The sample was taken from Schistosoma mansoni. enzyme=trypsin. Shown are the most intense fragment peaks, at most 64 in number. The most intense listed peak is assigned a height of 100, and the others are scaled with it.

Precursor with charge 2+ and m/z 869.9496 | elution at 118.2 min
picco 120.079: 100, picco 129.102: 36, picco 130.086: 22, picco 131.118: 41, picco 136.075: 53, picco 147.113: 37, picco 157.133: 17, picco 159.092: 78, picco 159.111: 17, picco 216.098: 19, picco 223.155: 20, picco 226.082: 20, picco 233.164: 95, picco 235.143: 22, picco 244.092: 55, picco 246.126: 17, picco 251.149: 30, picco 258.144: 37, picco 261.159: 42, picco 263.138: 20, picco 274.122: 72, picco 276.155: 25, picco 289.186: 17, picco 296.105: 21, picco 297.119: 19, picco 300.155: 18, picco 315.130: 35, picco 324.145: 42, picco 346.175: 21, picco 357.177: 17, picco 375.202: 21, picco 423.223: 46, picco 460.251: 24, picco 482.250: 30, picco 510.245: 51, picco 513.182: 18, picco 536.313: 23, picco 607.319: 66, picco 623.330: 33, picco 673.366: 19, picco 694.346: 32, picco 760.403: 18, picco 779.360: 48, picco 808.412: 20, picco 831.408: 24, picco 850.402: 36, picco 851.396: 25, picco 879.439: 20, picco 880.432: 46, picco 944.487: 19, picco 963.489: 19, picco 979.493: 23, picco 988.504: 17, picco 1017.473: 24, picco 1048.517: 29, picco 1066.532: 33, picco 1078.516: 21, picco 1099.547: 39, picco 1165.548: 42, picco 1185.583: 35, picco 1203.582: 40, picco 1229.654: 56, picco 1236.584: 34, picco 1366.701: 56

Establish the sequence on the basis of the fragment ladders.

Precursor: m/z 869.9496; charge: 2+; neutral mass: 1737.885 Da.

y series, read from the C-terminus, starting from water plus a proton (19.018):
y1 147.113: +128.095 = K
y2 276.155: +129.042 = E
y3 423.223: +147.068 = F
y4 536.313: +113.090 = L/I
y5 673.366: +137.053 = H
y6 760.403: +87.037 = S
y8 988.504: +228.101 = a gap consistent with D + L/I, or E + V, or M + P, or N + N
y10 1229.654: +241.150 = a gap consistent with L/I + Q
y11 1366.701: +137.047 = H
What remains between the final y ion and the whole peptide (MH+)? 372.19 = a stretch of undetermined residues

b series, reading in from the N-terminus, initial value a proton (1.007):
b 510.245: +509.238 = a stretch of undetermined residues
b 623.330: +113.085 = L/I
b 880.432: +257.102 = a gap consistent with A + W, or C(+57.02) + P, or E + Q
b 979.493: +99.061 = V
b 1066.532: +87.039 = S
b 1203.582: +137.050 = H

Between the cleavages of b 623.330 and y 988.504, by the precursor mass: 128.07 = Q
Between the cleavages of b 880.432 and y 988.504, by the precursor mass: 129.04 = E

These steps get as far as <gap 372.19>HLQEVSHLFEK, leaving the gaps open. Any L could be I.

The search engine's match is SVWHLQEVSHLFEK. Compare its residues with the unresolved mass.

372.19 Da is SVW, whose residues add up to 372.180.
The whole peptide comes to 1737.884 Da, against 1737.885 measured.

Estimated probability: 0.99
Labelled peaks: 120.08 imm. F, 129.10 y1-H2O+, 130.09 y1-NH3+, 147.11 y1+, 159.09 imm. W, 159.11 a2+, 223.16 internal HL-CO, 251.15 internal HL, 258.14 y2-H2O+, 276.16 y2+, 324.15 internal WH, 357.18 internal QEV, 423.22 y3+, 482.25 a4+, 510.25 b4+, 536.31 y4+, 623.33 b5+, 673.37 y5+, 760.40 y6+, 880.43 b7+, 979.49 b8+, 988.50 y8+, 1048.52 b9-H2O+, 1066.53 b9+, 1099.55 y9-NH3+, 1185.58 b10-H2O+, 1203.58 b10+, 1229.65 y10+, 1366.70 y11+
Another precursor seems to contribute: FINEASDLAGDFGNAAK (2+), giving 261.16 b2+, 289.19 y3+, 375.20 b3+, 460.25 y5+, 607.32 y6+, 850.40 y9+, 963.49 y10+, 1078.52 y11+, 1165.55 y12+, 1236.58 y13+